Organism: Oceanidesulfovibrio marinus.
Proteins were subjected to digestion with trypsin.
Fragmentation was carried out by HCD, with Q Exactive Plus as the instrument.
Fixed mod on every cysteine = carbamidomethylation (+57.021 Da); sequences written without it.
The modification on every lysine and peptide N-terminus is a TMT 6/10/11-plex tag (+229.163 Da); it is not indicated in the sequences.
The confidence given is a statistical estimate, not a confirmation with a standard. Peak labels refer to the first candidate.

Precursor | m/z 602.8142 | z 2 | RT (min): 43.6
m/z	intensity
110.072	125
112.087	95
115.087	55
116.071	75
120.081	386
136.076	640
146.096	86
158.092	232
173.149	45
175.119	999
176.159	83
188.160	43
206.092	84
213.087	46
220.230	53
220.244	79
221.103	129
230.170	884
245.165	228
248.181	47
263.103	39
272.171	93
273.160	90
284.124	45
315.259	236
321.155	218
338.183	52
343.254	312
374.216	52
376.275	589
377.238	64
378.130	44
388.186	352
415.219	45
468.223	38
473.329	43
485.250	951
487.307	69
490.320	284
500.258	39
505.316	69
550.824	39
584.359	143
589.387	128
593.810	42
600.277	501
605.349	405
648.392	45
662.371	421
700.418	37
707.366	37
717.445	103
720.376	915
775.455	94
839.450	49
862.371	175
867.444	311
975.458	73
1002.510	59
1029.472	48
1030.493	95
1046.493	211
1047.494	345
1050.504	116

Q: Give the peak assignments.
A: 112.09 is imm(R-NH3) | 120.08 is imm(F) | 136.08 is imm(Y) | 158.09 is y(1)-NH3 | 175.12 is y(1) | 230.17 is whole tag | 263.10 is int. FD | 315.26 is a(1) | 321.16 is y(2)-NH3 | 338.18 is y(2) | 343.25 is b(1) | 378.13 is int. FDD | 468.22 is y(3)-NH3 | 485.25 is y(3) | 490.32 is b(2) | 593.81 is p-H2O++ | 600.28 is y(4) | 605.35 is b(3) | 720.38 is b(4) | 839.45 is a(5) | 862.37 is y(6) | 867.44 is b(5)

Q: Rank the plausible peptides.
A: IFDDFYR
P(correct): 0.99

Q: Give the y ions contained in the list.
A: y1, y2, y3, y4 and y6.